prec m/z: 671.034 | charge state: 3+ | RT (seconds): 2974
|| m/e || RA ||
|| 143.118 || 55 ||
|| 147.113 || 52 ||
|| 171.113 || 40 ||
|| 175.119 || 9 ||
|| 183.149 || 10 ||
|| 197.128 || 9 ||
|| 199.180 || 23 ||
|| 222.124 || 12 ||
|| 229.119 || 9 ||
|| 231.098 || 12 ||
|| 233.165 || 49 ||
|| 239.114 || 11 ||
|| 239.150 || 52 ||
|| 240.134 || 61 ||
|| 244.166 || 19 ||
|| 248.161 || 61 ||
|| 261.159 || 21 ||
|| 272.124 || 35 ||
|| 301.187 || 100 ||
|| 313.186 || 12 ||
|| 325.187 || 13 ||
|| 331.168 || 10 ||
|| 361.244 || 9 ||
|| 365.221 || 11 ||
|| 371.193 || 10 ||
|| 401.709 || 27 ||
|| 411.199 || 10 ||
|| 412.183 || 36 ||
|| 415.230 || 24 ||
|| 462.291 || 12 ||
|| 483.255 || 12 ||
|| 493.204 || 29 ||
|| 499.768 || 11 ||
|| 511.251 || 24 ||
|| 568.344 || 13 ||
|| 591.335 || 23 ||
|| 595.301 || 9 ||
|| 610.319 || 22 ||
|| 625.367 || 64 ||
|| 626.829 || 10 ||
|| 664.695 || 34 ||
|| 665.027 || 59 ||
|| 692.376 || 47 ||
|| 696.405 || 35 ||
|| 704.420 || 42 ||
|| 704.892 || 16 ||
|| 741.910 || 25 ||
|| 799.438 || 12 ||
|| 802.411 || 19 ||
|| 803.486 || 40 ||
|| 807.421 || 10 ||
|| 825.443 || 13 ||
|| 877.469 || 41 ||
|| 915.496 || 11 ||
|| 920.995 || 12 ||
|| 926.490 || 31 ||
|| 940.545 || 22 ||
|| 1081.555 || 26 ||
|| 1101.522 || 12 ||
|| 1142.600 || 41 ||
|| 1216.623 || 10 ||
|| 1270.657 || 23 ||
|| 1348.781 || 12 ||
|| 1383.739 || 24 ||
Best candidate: QKGDVVLQSDHVIETLTK isolated at M+1, strong
Modifications: none; Calculated monoisotopic mass: 2009.0793 Da; Bond coverage: 13 of 17; Source protein: Unconventional myosin-Ic (MYO1C, O00159); Species: Homo sapiens; Residues the ladder does not order: Q1-K2, G3-V5, S9-D10
Annotation:
  147.113 y(1)
  231.098 internal ET
  239.150 b(2)-H2O
  240.134 b(2)-NH3
  248.161 y(2)
  272.124 internal GDV
  361.244 y(3)
  371.193 internal GDVV
  411.199 b(4)-H2O
  412.183 b(4)-NH3
  462.291 y(4)
  511.251 b(5)-NH3
  591.335 y(5)
  595.301 b(11)-H2O++
  610.319 b(6)-NH3
  626.829 y(11)-H2O++
  664.695 p-H2O+++
  665.027 p-NH3+++
  692.376 y(12)++
  704.420 y(6)
  741.910 y(13)++
  803.486 y(7)
  877.469 y(16)++
  940.545 y(8)
  1142.600 y(10)
  1270.657 y(11)
  1383.739 y(12)

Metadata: This one is from Homo sapiens. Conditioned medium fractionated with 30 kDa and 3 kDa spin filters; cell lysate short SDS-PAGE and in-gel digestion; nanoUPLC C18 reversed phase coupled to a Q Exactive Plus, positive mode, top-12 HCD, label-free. The sample: strain: primary adipose-derived stem cells; medium: StemPro E8 serum- and albumin-free medium; time: 24 h preconditioning; method: nanoUPLC C18 reversed phase, Q Exactive Plus, positive mode, label-free. Digested with trypsin. Ions fragmented via HCD.